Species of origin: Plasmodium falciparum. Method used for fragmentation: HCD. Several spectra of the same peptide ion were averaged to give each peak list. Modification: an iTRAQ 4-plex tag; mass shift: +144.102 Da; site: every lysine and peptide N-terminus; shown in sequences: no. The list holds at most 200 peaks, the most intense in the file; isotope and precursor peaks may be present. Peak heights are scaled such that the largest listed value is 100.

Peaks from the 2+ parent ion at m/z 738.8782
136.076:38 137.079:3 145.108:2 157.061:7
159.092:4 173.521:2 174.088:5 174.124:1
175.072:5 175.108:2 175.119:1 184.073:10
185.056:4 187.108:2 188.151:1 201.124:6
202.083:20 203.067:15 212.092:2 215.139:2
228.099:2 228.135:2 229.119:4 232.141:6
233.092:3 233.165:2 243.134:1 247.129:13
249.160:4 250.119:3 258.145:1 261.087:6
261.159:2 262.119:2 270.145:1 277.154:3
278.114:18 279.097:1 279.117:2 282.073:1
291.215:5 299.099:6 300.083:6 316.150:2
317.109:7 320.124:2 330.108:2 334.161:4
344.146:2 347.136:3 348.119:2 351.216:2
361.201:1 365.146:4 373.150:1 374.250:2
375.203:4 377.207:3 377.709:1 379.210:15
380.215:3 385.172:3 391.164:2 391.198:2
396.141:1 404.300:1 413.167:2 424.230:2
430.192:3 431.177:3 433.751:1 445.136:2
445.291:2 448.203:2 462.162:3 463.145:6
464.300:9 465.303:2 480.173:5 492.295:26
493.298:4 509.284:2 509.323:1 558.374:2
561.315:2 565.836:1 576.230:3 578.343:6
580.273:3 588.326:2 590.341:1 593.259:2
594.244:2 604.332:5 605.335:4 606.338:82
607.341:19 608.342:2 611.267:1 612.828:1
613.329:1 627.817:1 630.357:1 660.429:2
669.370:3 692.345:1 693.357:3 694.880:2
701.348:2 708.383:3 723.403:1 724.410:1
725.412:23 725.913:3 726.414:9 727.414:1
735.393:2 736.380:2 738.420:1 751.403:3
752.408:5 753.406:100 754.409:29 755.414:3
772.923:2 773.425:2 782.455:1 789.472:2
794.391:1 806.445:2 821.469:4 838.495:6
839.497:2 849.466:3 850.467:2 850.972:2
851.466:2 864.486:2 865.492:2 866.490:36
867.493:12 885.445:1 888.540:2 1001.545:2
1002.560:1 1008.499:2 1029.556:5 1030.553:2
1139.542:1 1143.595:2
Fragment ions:
mz,ion
247.129,y2
334.161,y3
448.203,y4
611.267,y5
232.141,b1
379.210,b2
492.295,b3
606.338,b4
753.406,b5
866.490,b6
1029.556,b7
1143.595,b8
229.119,y2-H2O
316.150,y3-H2O
430.192,y4-H2O
431.177,y4-NH3
593.259,y5-H2O
594.244,y5-NH3
361.201,b2-H2O
588.326,b4-H2O
735.393,b5-H2O
736.380,b5-NH3
849.466,b6-NH3
351.216,a2
464.300,a3
578.343,a4
725.412,a5
838.495,a6
174.088,NS-CO internal
175.072,SD-CO internal
184.073,NS-H2O internal
185.056,SD-H2O internal
202.083,NS internal
203.067,SD internal
228.135,LN internal
233.165,FL-CO internal
249.160,LY-CO internal
250.119,YN-CO internal
261.159,FL internal
262.119,NF internal
277.154,LY internal
278.114,YN internal
299.099,NSD-H2O internal
317.109,NSD internal
347.136,YNS-H2O internal
365.146,YNS internal
375.203,FLN internal
391.198,LYN internal
424.230,FLY internal
480.173,YNSD internal
136.076,Y immonium
145.108,tag ion
137.079,Y immonium 13C
279.117,YN internal 13C
380.215,b2 13C
465.303,a3 13C
493.298,b3 13C
607.341,b4 13C
608.342,b4 13C2
726.414,a5 13C
727.414,a5 13C2
754.409,b5 13C
755.414,b5 13C2
839.497,a6 13C
850.467,b6-NH3 13C
851.466,b6-NH3 13C2
867.493,b6 13C
1030.553,b7 13C
Candidate peptides: {"SFLNFLYNSDL": "99%"}
Formula: C67[13C]3H101N14[15N]O20; Calculated mass: 1475.7418 Da; Matched intensity: 77%